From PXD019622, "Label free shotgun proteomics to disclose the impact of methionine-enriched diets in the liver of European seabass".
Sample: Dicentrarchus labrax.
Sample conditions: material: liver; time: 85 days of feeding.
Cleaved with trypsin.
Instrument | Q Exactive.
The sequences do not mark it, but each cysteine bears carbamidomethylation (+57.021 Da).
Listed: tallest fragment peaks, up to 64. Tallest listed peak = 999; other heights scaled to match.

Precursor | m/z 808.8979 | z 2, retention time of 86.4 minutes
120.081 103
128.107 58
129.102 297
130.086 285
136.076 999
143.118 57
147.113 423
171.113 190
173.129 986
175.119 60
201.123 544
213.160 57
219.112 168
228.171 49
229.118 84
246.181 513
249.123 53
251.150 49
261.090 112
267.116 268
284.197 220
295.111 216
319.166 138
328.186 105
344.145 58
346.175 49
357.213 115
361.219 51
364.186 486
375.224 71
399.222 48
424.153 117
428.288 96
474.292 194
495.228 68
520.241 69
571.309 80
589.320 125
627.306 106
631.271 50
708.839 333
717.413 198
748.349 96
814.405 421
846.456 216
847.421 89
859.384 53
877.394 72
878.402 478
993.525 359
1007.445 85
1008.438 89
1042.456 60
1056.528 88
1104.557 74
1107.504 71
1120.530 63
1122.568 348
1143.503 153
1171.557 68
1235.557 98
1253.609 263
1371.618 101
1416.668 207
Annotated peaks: 120.081: immonium F, 129.102: y1-H2O, 130.086: y1-NH3, 136.076: immonium Y, 147.113: y1, 173.129: a2, 201.123: b2, 228.171: y2-H2O, 229.118: int(VE), 246.181: y2, 261.090: int(ME), 267.116: int(YM-CO), 295.111: int(YM), 328.186: int(VEV), 344.145: int(DVE), 346.175: b3-H2O, 357.213: y3-H2O, 364.186: b3, 375.224: y3, 424.153: int(YME), 474.292: y4, 495.228: b4, 520.241: int(FEKD), 571.309: y5-H2O, 589.320: y5, 627.306: y10++, 708.839: y11++, 717.413: y6, 846.456: y7, 993.525: y8, 1104.557: y9-H2O, 1122.568: y9, 1143.503: b9, 1253.609: y10, 1371.618: b11, 1416.668: y11
Hits:
  SIYMEFEKDVEVK, probability 99%
PTMs: none | Chemical formula: C73H113N15O24S | Calculated monoisotopic mass: 1615.7804 Da | Error: +0.5 ppm | Intensity explained: 74% | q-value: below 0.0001 | Protein's organism: Dicentrarchus labrax